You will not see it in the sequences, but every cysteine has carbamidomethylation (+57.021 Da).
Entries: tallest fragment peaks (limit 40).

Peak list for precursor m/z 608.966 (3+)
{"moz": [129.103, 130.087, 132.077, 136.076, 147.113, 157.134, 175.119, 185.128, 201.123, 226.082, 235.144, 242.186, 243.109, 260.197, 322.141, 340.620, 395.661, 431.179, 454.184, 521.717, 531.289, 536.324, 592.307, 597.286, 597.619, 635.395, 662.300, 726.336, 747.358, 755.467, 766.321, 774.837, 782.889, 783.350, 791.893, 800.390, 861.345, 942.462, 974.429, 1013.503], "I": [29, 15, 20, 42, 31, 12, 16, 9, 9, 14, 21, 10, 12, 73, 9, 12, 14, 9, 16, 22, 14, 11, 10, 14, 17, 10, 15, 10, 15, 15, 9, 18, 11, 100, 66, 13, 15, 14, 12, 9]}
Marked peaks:
147.113 → y1 +K
260.197 → y2 +L
755.467 → y7
791.893 → y15++
243.109 → b2 +NQ
129.103 → y1-H2O
130.087 → y1-NH3
242.186 → y2-H2O
782.889 → y15-H2O++
226.082 → b2-NH3
136.076 → immonium Y
Best match: NQGGLGDINYPLVADLK, carrying a calcium ion in place of two protons (+37.947 Da) at an undetermined site
Match confidence: toss-up

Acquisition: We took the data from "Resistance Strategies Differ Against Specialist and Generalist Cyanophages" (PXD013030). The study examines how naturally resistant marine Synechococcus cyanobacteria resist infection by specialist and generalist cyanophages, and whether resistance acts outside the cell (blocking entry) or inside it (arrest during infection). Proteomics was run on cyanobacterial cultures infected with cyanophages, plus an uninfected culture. Recorded for this sample: organism: Synechococcus; treatment: cyanophage infection. Proteolysis was carried out with trypsin. Precursors were fragmented using HCD; instrument: Q Exactive.